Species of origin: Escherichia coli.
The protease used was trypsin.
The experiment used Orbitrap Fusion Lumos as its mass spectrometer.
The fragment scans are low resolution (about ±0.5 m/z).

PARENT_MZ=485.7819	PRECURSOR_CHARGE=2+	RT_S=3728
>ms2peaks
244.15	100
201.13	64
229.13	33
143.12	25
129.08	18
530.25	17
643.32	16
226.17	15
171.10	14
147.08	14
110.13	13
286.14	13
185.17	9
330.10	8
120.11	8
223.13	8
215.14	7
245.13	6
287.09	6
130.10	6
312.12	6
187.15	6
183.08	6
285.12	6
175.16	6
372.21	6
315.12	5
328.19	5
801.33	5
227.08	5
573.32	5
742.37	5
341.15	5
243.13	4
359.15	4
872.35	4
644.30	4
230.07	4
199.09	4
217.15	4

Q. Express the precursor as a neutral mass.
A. First m/z − 1.00728, then × 2: 969.549 Da.

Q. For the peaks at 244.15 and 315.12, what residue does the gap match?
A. Gap of 70.97 observed, consistent with residue mass 71.04 for alanine (A).

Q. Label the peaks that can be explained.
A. {"y1 +K": 147.08, "y2 +P": 244.15, "y3 +A": 315.12, "y4 +G": 372.21, "y6 +GT": 530.25, "y7 +I": 643.32, "y8 +V": 742.37, "b2 +DL": 229.13, "b3 +V": 328.19, "y1-H2O": 129.08, "y2-H2O": 226.17, "a2": 201.13, "y7 13C": 644.30}

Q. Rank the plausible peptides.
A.
  DLVIGTGAPK (confidence 99%)

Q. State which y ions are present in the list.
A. y1, y2, y3, y4, y6, y7 and y8.